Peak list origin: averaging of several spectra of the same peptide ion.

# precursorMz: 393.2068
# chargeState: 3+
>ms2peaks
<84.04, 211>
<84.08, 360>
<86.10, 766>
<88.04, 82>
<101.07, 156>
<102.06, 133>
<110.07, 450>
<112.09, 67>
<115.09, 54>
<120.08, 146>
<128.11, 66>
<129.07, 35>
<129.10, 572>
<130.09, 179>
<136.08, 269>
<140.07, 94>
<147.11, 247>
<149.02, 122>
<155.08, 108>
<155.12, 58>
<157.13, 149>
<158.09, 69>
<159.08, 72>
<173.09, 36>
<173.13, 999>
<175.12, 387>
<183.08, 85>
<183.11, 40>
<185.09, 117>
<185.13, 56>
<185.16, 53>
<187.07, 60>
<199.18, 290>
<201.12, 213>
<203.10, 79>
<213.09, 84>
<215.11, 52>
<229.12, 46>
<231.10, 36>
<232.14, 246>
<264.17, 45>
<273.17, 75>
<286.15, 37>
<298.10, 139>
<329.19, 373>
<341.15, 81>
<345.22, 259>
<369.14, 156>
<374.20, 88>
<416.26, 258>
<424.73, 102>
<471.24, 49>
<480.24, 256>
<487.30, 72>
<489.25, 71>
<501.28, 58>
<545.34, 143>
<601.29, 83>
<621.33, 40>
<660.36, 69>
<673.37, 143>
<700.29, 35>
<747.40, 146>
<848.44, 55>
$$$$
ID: TVETSDERLK
How sure: 0.99
Modified residues: none
Formula: C48H84N14O20
Monoisotopic mass: 1176.5986 Da
Share of listed intensity explained: 48%
Bond coverage: 6 of 9
Species: Escherichia coli
Residues whose order the peaks leave open: T1-V2, E7-L9
Peak labels: 84.04 immonium E-H2O; 84.08 immonium K-NH3; 86.10 immonium L/I; 88.04 immonium D; 102.06 immonium E; 112.09 immonium R-NH3; 129.10 y1-H2O; 130.09 y1-NH3; 147.11 y1; 173.13 a2; 183.11 b2-H2O; 201.12 b2; 264.17 y4-H2O 2+; 273.17 y4 2+; 374.20 y6 2+; 424.73 y7 2+; 480.24 y8-H2O 2+; 489.25 y8 2+; 545.34 y4; 660.36 y5; 747.40 y6; 848.44 y7

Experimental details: Source species: Escherichia coli. Fragmentation mode: HCD.